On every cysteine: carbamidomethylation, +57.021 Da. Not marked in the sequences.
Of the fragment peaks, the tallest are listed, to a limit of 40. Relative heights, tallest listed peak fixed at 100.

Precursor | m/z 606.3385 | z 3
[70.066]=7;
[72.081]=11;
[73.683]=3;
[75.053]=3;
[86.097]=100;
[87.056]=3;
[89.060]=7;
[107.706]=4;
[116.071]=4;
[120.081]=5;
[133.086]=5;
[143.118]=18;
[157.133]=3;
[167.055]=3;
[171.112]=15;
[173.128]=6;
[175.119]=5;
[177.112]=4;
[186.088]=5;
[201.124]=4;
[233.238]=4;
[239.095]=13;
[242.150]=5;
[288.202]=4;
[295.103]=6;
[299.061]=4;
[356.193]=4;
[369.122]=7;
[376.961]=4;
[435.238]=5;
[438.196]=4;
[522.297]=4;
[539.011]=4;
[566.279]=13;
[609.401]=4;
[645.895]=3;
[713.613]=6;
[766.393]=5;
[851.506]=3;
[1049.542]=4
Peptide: GLANPTALLLSSLMM[Oxidation]LR - 95%
Elemental formula: C79H141N21O23S2
Monoisotopic mass: 1815.9951 Da
Precursor mass error: -0.8 ppm
Intensity explained: 64%
Bond coverage: 9 of 16
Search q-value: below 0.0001
Protein: Isocitrate dehydrogenase [NAD] subunit 2, mitochondrial (CNAG_07363, J9VGW8)
Residues: 317-333
Neutral mass: 1815.994 Da
Explained peaks:
- imm(L/I), 86.097
- a2, 143.118
- b2, 171.112
- y4, 566.279
- imm(P), 70.066
- int LS-CO, 173.128
- b3, 242.150
- y3, 435.238
- y1, 175.119
- y6, 766.393
- int AN, 186.088
- b4, 356.193
- int LS, 201.124
- int PTALLL, 609.401
- y2, 288.202
- imm(N), 87.056
- b9, 851.506

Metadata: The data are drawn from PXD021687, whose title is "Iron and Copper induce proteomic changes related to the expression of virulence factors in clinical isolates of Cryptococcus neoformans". Sampled organism(s): Cryptococcus neoformans VNI. The proteins were cleaved with trypsin. MS used: Q Exactive HF.